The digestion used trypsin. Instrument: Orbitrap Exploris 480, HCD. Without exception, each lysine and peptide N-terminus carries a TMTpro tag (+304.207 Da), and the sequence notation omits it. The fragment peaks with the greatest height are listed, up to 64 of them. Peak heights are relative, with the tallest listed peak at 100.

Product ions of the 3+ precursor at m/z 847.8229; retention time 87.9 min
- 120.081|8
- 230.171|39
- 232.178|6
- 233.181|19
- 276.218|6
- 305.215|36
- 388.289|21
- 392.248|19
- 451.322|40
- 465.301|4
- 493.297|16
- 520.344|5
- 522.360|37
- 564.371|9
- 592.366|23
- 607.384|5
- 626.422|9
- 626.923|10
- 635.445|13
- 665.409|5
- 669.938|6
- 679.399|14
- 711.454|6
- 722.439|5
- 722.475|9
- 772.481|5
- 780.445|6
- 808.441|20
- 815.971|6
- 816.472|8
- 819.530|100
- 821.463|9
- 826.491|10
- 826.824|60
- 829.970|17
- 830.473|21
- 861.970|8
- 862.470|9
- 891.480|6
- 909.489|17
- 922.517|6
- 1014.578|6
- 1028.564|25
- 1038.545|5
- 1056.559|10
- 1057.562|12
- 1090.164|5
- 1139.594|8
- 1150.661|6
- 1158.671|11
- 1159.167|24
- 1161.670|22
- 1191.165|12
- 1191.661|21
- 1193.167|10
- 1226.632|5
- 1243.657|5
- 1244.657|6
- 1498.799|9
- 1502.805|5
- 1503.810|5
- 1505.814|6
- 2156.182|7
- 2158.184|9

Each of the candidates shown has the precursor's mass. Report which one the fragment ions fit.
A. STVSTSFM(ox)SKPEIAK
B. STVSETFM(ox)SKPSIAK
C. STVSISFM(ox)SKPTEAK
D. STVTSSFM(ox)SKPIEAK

B. The counts of b and y ions that match are 8 for A, 15 for B, 6 for C and 6 for D.

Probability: 99%
Peaks accounted for: 819.530: y5 | 451.322: y1 | 522.360: y2 | 305.215: cleaved tag | 1028.564: a7 | 592.366: b3 | 808.441: b5 | 392.248: b1 | 909.489: b6 | 493.297: b2 | 679.399: b4 | 635.445: y3 | 1057.562: b7 13C | 626.923: y6^2 13C | 1056.559: b7 | 826.491: precursor-CH4SO^3 | 862.470: b10^2 13C | 626.422: y6^2 | 722.475: y4 | 564.371: a3 | 1139.594: b8-CH4SO | 120.081: imm(F) | 861.970: b10^2 | 891.480: b6-H2O | 780.445: a5 | 669.938: y7^2 | 520.344: internal-SK | 1226.632: b9-CH4SO | 1038.545: b7-H2O | 465.301: a2